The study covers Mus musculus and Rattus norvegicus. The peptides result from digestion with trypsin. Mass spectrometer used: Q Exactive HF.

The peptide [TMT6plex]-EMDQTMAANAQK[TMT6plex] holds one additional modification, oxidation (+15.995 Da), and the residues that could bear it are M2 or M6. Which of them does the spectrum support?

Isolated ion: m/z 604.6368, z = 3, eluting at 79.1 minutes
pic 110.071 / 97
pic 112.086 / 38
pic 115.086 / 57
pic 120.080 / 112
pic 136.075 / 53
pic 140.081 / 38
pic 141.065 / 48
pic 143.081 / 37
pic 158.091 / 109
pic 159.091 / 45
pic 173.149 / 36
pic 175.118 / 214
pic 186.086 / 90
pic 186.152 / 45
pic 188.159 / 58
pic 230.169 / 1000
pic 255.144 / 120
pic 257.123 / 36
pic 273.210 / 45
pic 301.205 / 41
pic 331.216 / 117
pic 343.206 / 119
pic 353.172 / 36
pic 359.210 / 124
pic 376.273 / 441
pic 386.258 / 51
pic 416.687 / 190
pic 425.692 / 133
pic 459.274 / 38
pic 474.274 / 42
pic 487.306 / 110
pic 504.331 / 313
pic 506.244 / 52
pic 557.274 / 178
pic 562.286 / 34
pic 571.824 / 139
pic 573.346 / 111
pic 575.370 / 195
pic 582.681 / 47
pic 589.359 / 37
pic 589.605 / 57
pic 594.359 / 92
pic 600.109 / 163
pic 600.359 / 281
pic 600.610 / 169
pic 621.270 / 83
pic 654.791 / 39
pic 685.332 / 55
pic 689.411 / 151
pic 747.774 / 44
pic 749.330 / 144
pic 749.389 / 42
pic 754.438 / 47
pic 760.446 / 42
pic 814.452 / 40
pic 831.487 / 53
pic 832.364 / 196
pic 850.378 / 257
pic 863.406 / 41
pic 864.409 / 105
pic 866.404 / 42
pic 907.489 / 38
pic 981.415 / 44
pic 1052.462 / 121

It sits on M2: [TMT6plex]-EM[Oxidation]DQTMAANAQK[TMT6plex]. Evidence: b3 at 621.270, b4 at 749.330 and b5 at 850.378. Fits M2. Does not fit M6.

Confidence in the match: 99%
Annotation: intact tag = 230.169; internal AAN = 257.123; a1 = 331.216; b1 = 359.210; y1 = 376.273; y2-NH3 = 487.306; y2 = 504.331; b2 = 506.244; b3-CH4SO = 557.274; y3 = 575.370; b3 = 621.270; b4-CH4SO = 685.332; y4 = 689.411; b4 = 749.330; y5 = 760.446; y6-NH3 = 814.452; y6 = 831.487; b5-H2O = 832.364; b5 = 850.378; b6 = 981.415; b7 = 1052.462